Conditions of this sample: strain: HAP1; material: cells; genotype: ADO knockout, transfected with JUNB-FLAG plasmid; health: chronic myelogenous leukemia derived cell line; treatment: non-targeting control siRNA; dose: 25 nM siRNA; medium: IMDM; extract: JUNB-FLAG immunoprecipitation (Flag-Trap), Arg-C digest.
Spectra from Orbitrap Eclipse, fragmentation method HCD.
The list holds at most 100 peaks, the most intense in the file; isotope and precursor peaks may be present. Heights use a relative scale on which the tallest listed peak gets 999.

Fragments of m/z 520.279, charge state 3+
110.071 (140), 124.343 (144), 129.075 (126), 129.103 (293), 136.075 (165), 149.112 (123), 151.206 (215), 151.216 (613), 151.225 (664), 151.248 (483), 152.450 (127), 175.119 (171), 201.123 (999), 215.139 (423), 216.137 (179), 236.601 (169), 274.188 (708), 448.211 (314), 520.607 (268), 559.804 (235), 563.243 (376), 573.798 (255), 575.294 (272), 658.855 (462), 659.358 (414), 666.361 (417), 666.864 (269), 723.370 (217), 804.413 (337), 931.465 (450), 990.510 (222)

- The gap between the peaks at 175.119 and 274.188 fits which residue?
  The observed gap, 99.069, agrees with the residue mass of valine (V), 99.068.

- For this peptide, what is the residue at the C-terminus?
  Arginine (R).

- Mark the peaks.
  175.119	y1
274.188	y2
575.294	y4
931.465	y7
573.798	y9^2+
658.855	y11^2+
723.370	y12^2+
215.139	a2
659.358	y11^2+ M+1

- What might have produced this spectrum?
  {"LEGLSKQLDWDVR": "99%"}

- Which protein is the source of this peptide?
  Ceramide synthase 6 (CERS6, Q6ZMG9), residues 99 to 111.

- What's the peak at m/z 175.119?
  The ion observed at m/z 175.119 is y1. It represents the last residue (R), charge 1+.

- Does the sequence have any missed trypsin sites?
  1 skipped, after K6.

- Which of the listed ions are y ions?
  y1, y2, y4, y7, y9, y11 and y12.